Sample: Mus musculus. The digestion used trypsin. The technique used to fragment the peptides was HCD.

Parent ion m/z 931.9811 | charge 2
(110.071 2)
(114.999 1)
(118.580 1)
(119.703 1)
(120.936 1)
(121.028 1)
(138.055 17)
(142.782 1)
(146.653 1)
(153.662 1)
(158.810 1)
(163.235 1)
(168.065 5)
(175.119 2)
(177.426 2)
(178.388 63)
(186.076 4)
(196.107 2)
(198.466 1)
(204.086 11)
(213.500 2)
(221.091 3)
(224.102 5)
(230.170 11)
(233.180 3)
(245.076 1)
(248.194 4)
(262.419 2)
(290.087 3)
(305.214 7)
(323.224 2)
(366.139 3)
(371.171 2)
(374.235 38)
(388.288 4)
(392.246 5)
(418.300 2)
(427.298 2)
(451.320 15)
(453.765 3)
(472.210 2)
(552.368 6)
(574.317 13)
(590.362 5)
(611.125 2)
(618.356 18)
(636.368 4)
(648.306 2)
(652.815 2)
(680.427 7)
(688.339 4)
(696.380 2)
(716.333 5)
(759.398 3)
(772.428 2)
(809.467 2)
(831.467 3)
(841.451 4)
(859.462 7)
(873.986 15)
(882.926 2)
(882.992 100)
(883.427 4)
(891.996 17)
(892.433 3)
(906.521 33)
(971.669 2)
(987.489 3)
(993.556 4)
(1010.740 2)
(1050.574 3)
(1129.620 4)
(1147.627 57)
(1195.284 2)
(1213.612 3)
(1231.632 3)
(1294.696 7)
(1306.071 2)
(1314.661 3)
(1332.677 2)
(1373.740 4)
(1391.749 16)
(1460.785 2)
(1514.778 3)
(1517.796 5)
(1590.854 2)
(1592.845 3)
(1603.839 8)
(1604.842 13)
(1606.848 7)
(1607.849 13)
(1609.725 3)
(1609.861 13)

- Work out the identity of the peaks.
  451.32,y1+ +K[TMTpro]
552.37,y2+ +T
680.43,y3+ +Q
809.47,y4+ +E
906.52,y5+ +P
453.77,y5++
993.56,y6+ +S
1050.57,y7+ +G
1147.63,y8+ +P
574.32,y8++
1294.70,y9+ +F
1391.75,y10+ +P
696.38,y10++
472.21,b1+ +[TMTpro]-S[Phospho]
716.33,b3+ +PF
1129.62,y8-H2O+
1373.74,y10-H2O+
618.36,b3-H3PO4+
772.43,b5-H3PO4+
859.46,b6-H3PO4+
1213.61,b9-H3PO4+
1314.66,b10-H3PO4+
688.34,a3+
882.99,precursor-H3PO4++
305.21,whole tag

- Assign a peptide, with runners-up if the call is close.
  [TMTpro]-S[Phospho]PFPGSPEQTK[TMTpro]
Estimated confidence: confident

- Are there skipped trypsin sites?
  No missed cleavages.

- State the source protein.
  tRNA (guanine-N(7)-)-methyltransferase non-catalytic subunit WDR4 (Wdr4, Q9EP82), residues 392 to 402.

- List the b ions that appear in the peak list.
  b1 and b3.

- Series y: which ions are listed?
  y1, y2, y3, y4, y5, y6, y7, y8, y9 and y10.